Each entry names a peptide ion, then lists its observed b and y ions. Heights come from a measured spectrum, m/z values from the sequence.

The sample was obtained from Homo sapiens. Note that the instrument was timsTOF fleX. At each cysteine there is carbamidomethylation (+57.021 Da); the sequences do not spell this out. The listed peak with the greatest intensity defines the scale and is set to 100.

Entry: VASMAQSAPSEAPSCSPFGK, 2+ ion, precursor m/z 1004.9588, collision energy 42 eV
746.350 17 b8
879.403 53 y8
930.435 74 b10
950.440 17 y9
1059.478 83 b11
1130.515 100 b12

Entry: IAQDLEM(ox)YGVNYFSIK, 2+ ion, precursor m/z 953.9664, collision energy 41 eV
927.493 68 y8
980.439 89 b8
1037.461 35 b9
1090.557 100 y9
1136.529 18 b10
1237.592 49 y10

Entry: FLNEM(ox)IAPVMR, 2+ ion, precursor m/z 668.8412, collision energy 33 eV
651.281 99 b5
686.402 89 y6
764.365 32 b6
833.437 62 y7
835.402 28 b7
932.455 13 b8
962.480 79 y8
1031.523 100 b9
1076.523 68 y9
1189.607 78 y10

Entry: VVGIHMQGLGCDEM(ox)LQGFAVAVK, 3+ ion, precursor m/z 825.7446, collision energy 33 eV
742.350 70 y13^2+
892.910 48 b16^2+
921.421 100 b17^2+
932.556 19 y9
935.513 19 b9
992.535 19 b10
994.955 93 b18^2+
1053.992 87 y19^2+
1079.592 96 y10
1080.008 50 b20^2+